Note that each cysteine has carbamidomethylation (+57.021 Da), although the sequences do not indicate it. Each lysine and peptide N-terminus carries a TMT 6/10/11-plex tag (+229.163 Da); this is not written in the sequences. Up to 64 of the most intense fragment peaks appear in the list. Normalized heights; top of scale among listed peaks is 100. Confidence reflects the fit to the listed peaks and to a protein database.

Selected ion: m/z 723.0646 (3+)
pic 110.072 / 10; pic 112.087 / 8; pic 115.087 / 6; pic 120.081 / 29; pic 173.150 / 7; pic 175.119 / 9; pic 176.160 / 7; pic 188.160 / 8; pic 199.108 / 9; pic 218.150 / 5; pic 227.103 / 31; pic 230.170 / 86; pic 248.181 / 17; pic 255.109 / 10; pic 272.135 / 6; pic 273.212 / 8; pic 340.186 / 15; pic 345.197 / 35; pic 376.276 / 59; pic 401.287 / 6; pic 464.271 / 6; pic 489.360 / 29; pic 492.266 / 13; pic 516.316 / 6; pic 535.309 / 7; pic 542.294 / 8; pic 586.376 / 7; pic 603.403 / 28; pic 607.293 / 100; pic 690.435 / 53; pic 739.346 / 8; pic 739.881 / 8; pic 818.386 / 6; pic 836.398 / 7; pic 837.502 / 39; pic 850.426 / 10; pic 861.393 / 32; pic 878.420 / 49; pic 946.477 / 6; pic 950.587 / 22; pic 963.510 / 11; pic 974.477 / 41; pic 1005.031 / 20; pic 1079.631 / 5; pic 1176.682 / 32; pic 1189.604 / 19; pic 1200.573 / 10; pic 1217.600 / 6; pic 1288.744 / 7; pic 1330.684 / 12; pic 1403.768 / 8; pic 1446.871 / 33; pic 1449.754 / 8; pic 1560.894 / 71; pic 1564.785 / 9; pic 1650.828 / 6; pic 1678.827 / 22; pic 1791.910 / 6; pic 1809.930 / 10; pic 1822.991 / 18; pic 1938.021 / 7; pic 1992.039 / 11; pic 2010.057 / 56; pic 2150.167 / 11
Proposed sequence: DFDDRLPELFSNLK, almost certain
Molecular formula: C93[13C]8H157N21[15N]2O29 | Monoisotopic mass: 2166.1727 Da | Error: -0.3 ppm | Matched intensity: 74% | Cleavages seen: 12 of 13 | Protein match: Phosphopentomutase (deoB, P63925) | Protein positions: 304-317 | Taxon: Staphylococcus aureus | Precursor neutral mass: 2166.172 Da | Order not fixed by the main ion series: D4-R5
Marked peaks:
- 376.276: y1 +K
- 489.360: y2 +L
- 603.403: y3 +N
- 690.435: y4 +S
- 837.502: y5 +F
- 950.587: y6 +L
- 1079.631: y7 +E
- 1176.682: y8 +P
- 1560.894: y11 +DRL
- 1822.991: y13 +FD
- 345.197: b1 +D
- 492.266: b2 +F
- 607.293: b3 +D
- 878.420: b5 +DR
- 1217.600: b8 +LPE
- 1330.684: b9 +L
- 1564.785: b11 +FS
- 1678.827: b12 +N
- 1791.910: b13 +L
- 586.376: y3-NH3
- 861.393: b5-NH3
- 974.477: b6-NH3
- 1200.573: b8-NH3
- 464.271: a2
- 850.426: a5
- 1189.604: a8
- 1650.828: a12
- 199.108: int PE-CO
- 227.103: int PE
- 272.135: int DR
- 340.186: int LPE
- 112.087: R-NH3 immonium
- 120.081: F immonium
- 230.170: intact tag

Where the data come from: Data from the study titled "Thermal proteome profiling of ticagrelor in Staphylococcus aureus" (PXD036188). The sample material stems from Staphylococcus aureus. Sample details: tmt mix: ticagrelor doses and temperatures (2D thermal proteome profiling). Proteins were cut into peptides with trypsin. Run on Q Exactive.